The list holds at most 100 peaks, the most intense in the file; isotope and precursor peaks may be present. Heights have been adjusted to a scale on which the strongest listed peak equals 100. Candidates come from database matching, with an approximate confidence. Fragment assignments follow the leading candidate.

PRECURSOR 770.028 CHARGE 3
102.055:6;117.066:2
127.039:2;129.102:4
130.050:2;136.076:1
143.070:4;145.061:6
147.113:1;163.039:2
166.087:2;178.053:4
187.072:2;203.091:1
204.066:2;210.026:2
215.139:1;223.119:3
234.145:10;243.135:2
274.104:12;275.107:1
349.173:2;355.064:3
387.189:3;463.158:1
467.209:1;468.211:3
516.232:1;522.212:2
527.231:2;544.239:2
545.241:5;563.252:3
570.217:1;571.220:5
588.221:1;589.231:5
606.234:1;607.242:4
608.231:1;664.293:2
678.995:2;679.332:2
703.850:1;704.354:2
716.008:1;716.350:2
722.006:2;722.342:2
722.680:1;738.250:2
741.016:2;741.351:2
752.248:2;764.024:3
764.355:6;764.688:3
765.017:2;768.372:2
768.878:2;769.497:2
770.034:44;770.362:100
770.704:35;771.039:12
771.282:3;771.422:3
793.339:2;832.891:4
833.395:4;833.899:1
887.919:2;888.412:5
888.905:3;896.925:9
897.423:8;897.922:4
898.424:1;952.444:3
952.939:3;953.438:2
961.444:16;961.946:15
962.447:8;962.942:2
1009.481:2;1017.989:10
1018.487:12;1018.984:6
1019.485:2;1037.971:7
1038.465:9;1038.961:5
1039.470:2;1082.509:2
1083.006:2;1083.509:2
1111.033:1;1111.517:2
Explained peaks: 102.06 = imm(E) | 117.07 = a2 | 129.10 = y1-H2O | 145.06 = b2 | 147.11 = y1 | 166.09 = y3-H2O^2 | 187.07 = int. GE | 215.14 = int. EL-CO | 234.15 = y2 | 243.14 = int. EL | 274.10 = b3 | 275.11 = b3 isotope | 349.17 = y3 | 387.19 = b4 | 516.23 = b5 | 544.24 = int. EEER | 664.29 = y5 | 679.00 = y16^3 | 679.33 = y16^3 isotope | 703.85 = y11^2 | 704.35 = y11^2 isotope | 722.01 = y17^3 | 722.34 = y17^3 isotope | 722.68 = y17^3 2nd isotope | 741.02 = y18^3 | 741.35 = y18^3 isotope | 764.02 = parent-H2O^3 | 764.36 = parent-NH3^3 | 764.69 = parent-NH3^3 isotope | 765.02 = parent-NH3^3 2nd isotope | 768.37 = y12^2 | 768.88 = y12^2 isotope | 793.34 = y6 | 832.89 = y13^2 | 833.40 = y13^2 isotope | 833.90 = y13^2 2nd isotope | 887.92 = y14-H2O^2 | 888.41 = y14-NH3^2 | 896.93 = y14^2 | 897.42 = y14^2 isotope | 897.92 = y14^2 2nd isotope | 898.42 = y14^2 3rd isotope | 952.44 = y15-H2O^2 | 952.94 = y15-H2O^2 isotope | 953.44 = y15-H2O^2 2nd isotope | 961.44 = y15^2 | 961.95 = y15^2 isotope | 962.45 = y15^2 2nd isotope | 962.94 = y15^2 3rd isotope | 1009.48 = y16-NH3^2 | 1017.99 = y16^2 | 1018.49 = y16^2 isotope | 1018.98 = y16^2 2nd isotope | 1019.49 = y16^2 3rd isotope | 1037.97 = b17^2 | 1038.47 = b17^2 isotope | 1038.96 = b17^2 2nd isotope | 1039.47 = b17^2 3rd isotope | 1082.51 = y17^2 | 1083.01 = y17^2 isotope | 1083.51 = y17^2 2nd isotope | 1111.03 = y18^2
Assignment: SGELEQEEERLSKEWEDSK (0.99)
Molecular formula: C96H150N26O40 | Cleavages seen: 13 of 18 | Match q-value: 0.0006 | Organism: Homo sapiens | Precursor neutral mass: 2307.062 Da | Order not shown by the fragments: E9-K13, W15-E16

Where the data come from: Biological source: Homo sapiens. Take into account that no protease digestion was applied to these peptides. Which instrument? Orbitrap Exploris 480.